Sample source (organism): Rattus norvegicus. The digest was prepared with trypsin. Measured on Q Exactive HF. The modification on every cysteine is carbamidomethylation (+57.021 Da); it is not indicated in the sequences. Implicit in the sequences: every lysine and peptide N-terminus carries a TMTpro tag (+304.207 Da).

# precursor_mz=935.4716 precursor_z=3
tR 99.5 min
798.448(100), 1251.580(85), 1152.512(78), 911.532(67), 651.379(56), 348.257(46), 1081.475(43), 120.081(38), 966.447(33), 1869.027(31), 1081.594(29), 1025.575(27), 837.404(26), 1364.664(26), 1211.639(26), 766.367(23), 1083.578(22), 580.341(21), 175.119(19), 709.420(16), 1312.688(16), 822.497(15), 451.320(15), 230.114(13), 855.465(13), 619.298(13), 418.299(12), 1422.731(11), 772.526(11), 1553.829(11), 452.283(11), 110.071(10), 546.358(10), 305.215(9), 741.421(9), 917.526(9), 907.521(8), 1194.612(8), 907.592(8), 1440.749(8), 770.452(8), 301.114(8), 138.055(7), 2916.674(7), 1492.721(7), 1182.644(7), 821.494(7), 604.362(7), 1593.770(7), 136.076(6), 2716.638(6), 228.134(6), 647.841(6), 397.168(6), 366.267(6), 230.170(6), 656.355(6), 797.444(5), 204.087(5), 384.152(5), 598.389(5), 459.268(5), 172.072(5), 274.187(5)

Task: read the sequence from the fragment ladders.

Precursor: m/z 935.4716; charge: 3+; neutral mass: 2803.393 Da.

Series: y; read from: C-terminus; start: water plus a proton (19.018):
y1 175.119: +156.101 = R
y2 274.187: +99.068 = V
y4 459.268: +185.081 = maybe A + N, or G + Q; order not shown
y5 619.298: +160.030 = C(+57.02)
y6 766.367: +147.069 = F
y7 837.404: +71.037 = A
y8 966.447: +129.043 = E
y9 1081.475: +115.028 = D
y10 1152.512: +71.037 = A
y11 1251.580: +99.068 = V
y12 1364.664: +113.084 = L/I
y13 1492.721: +128.057 = Q
y14 1593.770: +101.049 = T
From the end of the y ladder to the whole peptide (MH+): 1210.63 = residues not identified by this step

b series, N-terminal end first, starting from the mass of a proton (1.007):
b1 452.283: +451.276 = F with the terminal +304.21
b2 580.341: +128.058 = Q
b3 651.379: +71.038 = A
b4 798.448: +147.069 = F
b5 911.532: +113.084 = L/I
b6 1025.575: +114.043 = N
b(n) 1211.639: +186.064 = maybe W, or A + D, or E + G; order not shown
b(n) 1312.688: +101.049 = T
b(n) 1440.749: +128.061 = Q
b(n) 1553.829: +113.080 = L/I

That gives FQAFLN[186.064 Da]TQLVADEAFC[185.081 Da]VR; these steps do not settle the rest. Any L could be I.

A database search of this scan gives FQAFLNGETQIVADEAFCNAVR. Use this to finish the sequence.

- GE: calculated 186.064, observed 186.064
- NA: calculated 185.080, observed 185.081
The peptide's calculated mass is 2803.392 Da.

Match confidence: 99%
Peak identities: F immonium = 120.08, NG internal = 172.07, y(1) = 175.12, LN internal = 228.13, TQ internal = 230.11, y(2) = 274.19, NGE internal = 301.11, tag ion = 305.22, b(1) = 452.28, y(4) = 459.27, b(2) = 580.34, y(5) = 619.30, b(3) = 651.38, y(6) = 766.37, a(4) = 770.45, b(4) = 798.45, y(7) = 837.40, b(5) = 911.53, y(8) = 966.45, b(6) = 1025.58, y(9) = 1081.48, y(10) = 1152.51, b(8)-NH3 = 1194.61, b(8) = 1211.64, y(11) = 1251.58, b(9) = 1312.69, y(12) = 1364.66, b(10)-H2O = 1422.73, b(10) = 1440.75, y(13) = 1492.72, b(11) = 1553.83, y(14) = 1593.77